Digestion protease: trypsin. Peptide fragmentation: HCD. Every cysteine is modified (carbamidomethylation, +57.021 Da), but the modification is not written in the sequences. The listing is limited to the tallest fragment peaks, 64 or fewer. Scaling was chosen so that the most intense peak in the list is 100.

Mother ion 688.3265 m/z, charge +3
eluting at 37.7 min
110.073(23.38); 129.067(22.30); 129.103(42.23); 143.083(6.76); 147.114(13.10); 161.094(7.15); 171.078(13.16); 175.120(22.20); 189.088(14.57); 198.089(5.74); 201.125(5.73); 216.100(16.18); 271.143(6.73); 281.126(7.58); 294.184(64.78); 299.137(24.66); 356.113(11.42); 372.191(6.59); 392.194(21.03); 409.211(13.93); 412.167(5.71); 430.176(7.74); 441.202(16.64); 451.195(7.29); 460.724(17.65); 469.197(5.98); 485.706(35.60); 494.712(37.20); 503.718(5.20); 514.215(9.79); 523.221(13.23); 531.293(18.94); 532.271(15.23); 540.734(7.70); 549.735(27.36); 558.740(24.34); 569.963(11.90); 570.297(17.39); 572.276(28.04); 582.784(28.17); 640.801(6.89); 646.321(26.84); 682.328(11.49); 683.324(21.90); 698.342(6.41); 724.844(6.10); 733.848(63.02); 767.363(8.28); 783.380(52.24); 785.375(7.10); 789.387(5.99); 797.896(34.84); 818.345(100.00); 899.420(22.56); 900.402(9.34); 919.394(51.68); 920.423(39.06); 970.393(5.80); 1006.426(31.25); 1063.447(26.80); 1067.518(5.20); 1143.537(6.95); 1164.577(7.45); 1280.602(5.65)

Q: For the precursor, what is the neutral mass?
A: With 1.00728 as the proton mass, (m/z − 1.00728) × 3 = 2061.958 Da.

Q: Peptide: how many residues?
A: It contains 17 residues.

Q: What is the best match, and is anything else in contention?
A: [Gln->pyro-Glu]-QEDIKTSNPFHHDQLDR
Match probability: 99%
Also possible: none

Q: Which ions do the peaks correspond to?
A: y12++ = 733.848 | y6 = 783.380 | y13++ = 797.896 | y9++ = 582.784 | b10++ = 572.276 | y5 = 646.321 | internal SNP = 299.137 | immonium H = 110.073 | b8 = 899.420 | y1 = 175.120 | y11++ = 683.324 | y6++ = 392.194 | y4 = 531.293 | y7++ = 460.724 | y14+++ iso1 = 570.297 | b8-H2O++ = 441.202 | internal TS = 189.088 | internal TS-H2O = 171.078 | y14+++ = 569.963 | parent-H2O+++ = 682.328 | b3 = 356.113 | b7-H2O = 767.363 | internal SNP-H2O = 281.126 | internal TS-CO = 161.094 | b7 = 785.375 | b10 = 1143.537 | b11++ = 640.801 | b6 = 698.342 | y12-H2O++ = 724.844 | y13-NH3++ = 789.387 | b4 = 469.197 | b11 = 1280.602 | y8 = 1067.518